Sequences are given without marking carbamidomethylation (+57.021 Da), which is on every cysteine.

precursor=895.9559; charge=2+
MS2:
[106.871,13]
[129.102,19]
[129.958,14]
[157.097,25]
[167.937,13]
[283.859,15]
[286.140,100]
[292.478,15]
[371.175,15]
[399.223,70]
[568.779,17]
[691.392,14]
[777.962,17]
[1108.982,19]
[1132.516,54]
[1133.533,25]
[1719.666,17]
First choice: (carb)-LELFLPEEYPMAAPK
Match confidence: 0.35
What each peak is:
129.102 → a1
157.097 → b1
286.140 → b2
371.175 → int PMAA
399.223 → b3
1132.516 → y10

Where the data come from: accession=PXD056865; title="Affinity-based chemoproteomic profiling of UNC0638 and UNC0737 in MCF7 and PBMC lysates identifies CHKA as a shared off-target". The sample analysed here came from Homo sapiens. Recorded for this sample: strain: MCF7; material: whole cell lysate; extract: affinity pull-down on immobilised UNC0965 (biotinylated UNC0638). The proteins were cleaved with trypsin. Instrument = Q Exactive. Fragment peaks have been charge-reduced to 1+ wherever their charge could be determined.